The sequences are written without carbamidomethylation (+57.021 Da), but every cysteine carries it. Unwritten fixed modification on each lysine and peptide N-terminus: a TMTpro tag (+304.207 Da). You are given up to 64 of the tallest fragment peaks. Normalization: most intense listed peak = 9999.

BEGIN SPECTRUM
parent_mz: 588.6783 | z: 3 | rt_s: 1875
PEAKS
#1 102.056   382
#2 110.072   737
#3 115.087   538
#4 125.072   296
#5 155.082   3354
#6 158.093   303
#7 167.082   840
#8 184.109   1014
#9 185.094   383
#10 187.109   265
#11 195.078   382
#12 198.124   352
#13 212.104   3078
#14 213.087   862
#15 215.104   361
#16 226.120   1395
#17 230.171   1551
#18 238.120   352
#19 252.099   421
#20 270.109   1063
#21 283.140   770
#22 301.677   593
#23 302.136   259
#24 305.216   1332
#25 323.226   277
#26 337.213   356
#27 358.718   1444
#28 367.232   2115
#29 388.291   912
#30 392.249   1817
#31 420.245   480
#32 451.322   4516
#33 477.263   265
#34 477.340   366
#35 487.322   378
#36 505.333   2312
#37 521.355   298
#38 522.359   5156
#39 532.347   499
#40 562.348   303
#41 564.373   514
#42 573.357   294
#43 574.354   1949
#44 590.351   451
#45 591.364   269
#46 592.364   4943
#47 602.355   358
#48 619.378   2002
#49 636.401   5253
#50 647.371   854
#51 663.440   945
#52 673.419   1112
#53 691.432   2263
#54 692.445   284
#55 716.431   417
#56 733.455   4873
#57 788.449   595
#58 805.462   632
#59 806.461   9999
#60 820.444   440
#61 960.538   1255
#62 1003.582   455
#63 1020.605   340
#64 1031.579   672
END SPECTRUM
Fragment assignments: b5 (806.461), y3 (636.401), y2 (522.359), b3 (592.364), y4 (733.455), y1 (451.322), int(PG) (155.082), int(PN) (212.104), b2 (505.333), b4 (691.432), y4++ (367.232), y3-NH3 (619.378), b3-H2O (574.354), b1 (392.249), y4-NH3++ (358.718), int(PGA) (226.120), whole tag (305.216), b7 (960.538), b4-H2O (673.419), int(DPG) (270.109), int(PN-CO) (184.109), a4 (663.440), int(DP) (213.087), int(APN) (283.140), b8 (1031.579), b5-H2O (788.449), a3 (564.373), a8 (1003.582), y4-NH3 (716.431), int(DP-CO) (185.094), b2-H2O (487.322), a2 (477.340), int(VD) (215.104), int(SV) (187.109), int(SVD) (302.136)
Proposed sequence: SLSVDPGAPNAK (confidence 99%)
Modifications: only the fixed ones | Molecular formula: C65[13C]14H132N16[15N]4O24 | Protein: Talin-2 (Tln2, Q71LX4) | Position in protein: 1324-1335 | Order taken from the database: P6-G7

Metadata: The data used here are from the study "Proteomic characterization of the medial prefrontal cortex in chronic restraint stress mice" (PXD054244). Sample: Mus musculus. Experimental condition: material: medial prefrontal cortex. The protease used was trypsin. Run on Orbitrap Fusion Lumos.